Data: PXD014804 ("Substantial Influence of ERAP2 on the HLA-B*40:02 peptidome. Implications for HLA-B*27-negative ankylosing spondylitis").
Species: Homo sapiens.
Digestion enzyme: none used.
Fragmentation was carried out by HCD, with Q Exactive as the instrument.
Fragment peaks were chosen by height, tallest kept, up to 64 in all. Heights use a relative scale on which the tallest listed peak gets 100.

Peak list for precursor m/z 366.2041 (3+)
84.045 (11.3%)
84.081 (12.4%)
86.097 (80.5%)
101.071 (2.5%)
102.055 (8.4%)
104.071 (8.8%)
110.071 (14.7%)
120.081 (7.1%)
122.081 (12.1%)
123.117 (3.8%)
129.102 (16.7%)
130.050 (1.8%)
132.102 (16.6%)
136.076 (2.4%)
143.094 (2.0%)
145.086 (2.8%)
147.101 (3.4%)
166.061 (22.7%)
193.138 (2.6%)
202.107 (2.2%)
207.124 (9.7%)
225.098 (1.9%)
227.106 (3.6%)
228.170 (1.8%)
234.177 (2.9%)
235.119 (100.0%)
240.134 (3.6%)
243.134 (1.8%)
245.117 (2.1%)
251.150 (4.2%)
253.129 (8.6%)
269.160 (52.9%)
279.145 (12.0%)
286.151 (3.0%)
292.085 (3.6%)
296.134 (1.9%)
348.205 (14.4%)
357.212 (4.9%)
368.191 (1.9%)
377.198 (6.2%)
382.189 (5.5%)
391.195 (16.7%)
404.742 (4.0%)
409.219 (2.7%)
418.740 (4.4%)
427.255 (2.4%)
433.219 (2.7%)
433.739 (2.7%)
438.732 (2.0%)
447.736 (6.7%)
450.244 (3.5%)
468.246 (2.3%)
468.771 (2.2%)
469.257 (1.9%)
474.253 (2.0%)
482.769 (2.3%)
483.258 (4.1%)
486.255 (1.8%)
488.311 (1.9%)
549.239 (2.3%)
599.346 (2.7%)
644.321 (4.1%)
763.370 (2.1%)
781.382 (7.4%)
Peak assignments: 132.102 y1; 357.212 b3; 486.255 b4; 644.321 b6; 781.382 b7; 391.195 b7++; 447.736 b8++; 483.258 b9++; 240.134 b2-H2O; 468.246 b4-H2O; 235.119 b4-NH3++; 763.370 b7-H2O; 382.189 b7-H2O++; 438.732 b8-H2O++; 474.253 b9-H2O++; 225.098 internal-SH; 251.150 internal-HL; 296.134 internal-ASH; 409.219 internal-ASHL; 84.045 imm(E-H2O); 84.081 imm(K-NH3); 86.097 imm(L/I); 102.055 imm(E); 110.071 imm(H)
Likeliest peptide: KEVEASHLAL
Reliability: 99%
Modified residues: none; Precursor mass error: -1.8 ppm; Bond coverage: 6 of 9; Protein match: TNF receptor-associated factor 1 (TRAF1, Q13077); Taxon: Homo sapiens; Order not fixed by the main ion series: K1-V3, A5-S6